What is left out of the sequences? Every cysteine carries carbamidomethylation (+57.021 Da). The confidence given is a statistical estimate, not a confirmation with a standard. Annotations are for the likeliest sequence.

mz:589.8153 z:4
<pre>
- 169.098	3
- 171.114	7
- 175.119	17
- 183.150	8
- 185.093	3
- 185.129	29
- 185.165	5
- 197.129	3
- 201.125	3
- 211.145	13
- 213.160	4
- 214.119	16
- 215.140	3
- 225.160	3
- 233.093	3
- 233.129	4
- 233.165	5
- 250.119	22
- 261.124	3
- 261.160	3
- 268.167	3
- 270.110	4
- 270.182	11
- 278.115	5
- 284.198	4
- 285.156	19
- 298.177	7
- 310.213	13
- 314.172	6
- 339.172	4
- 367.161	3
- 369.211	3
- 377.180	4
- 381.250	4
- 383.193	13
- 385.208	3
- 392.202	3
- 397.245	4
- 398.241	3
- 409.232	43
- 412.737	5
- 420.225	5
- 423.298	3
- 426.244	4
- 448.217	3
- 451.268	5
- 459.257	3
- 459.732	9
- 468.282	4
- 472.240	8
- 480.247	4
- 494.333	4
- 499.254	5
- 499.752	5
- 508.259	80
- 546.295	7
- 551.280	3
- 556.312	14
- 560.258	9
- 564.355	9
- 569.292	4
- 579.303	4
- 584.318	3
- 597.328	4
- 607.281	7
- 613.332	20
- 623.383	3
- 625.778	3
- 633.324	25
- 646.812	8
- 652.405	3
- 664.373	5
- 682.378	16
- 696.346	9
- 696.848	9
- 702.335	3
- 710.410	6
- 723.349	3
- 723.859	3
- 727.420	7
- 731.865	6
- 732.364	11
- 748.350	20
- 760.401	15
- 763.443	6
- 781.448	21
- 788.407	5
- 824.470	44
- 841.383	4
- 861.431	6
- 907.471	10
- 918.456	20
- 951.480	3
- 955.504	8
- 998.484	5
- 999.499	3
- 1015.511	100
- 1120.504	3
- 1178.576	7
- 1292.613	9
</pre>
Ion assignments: 175.119 y1 +R, 409.232 y3 +PH, 546.295 y4 +H, 633.324 y5 +S, 748.350 y6 +D, 250.119 y6+++, 861.431 y7 +L, 918.456 y8 +G, 459.732 y8++, 1015.511 y9 +P, 508.259 y9++, 339.172 y9+++, 1178.576 y10 +Y, 1292.613 y11 +N, 646.812 y11++, 696.346 y12++ +V, 731.865 y13++ +A, 788.407 y14++ +I, 185.129 b2 +AL, 314.172 b3 +E, 385.208 b4 +A, 472.240 b5 +S, 569.292 b6 +P, 682.378 b7 +L, 781.448 b8 +V, 392.202 y3-NH3, 998.484 y9-NH3, 499.254 y9-H2O++, 723.349 y13-NH3++, 551.280 b6-H2O, 664.373 b7-H2O, 763.443 b8-H2O, 171.114 internal AV, 183.150 internal PL-CO, 185.093 internal SP, 185.165 internal LV-CO, 211.145 internal PL, 213.160 internal LV, 214.119 internal VN, 233.129 internal YP-CO, 261.124 internal YP, 268.167 internal PGL, 278.115 internal NY, 284.198 internal VIA, 285.156 internal AVN, 298.177 internal SPL, 310.213 internal PLV, 369.211 internal ASPL, 377.180 internal VNY, 383.193 internal PGLD, 397.245 internal SPLV, 398.241 internal IAVN, 423.298 internal PLVI, 448.217 internal AVNY, 494.333 internal PLVIA, 607.281 internal PGLDSH, 499.752 y9-H2O++ M+1, 696.848 y12++ M+1
Peptide: ALEASPLVIAVNYPGLDSHPHR (0.99)
Mods: none | Monoisotopic mass: 2355.2335 Da | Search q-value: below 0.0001 | Protein match: cystathionine gamma-lyase (FUG_LOCUS257701, A0A2H3GAB9) | Position in protein: 283-304 | Observed mass: 2355.232 Da | Residues whose order the peaks leave open: A1-L2, P20-H21
Likely also present: QGEINEHSLEMHMPYLYLR (4+), giving 451.268 y3, 564.355 y4, 727.420 y5, 824.470 y6, 955.504 y7

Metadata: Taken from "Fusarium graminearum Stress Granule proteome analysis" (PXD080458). The specimen is from Fusarium graminearum. Sample conditions: extract: stress granule-enriched fraction. Digestion was done with trypsin. These spectra were measured on Q Exactive.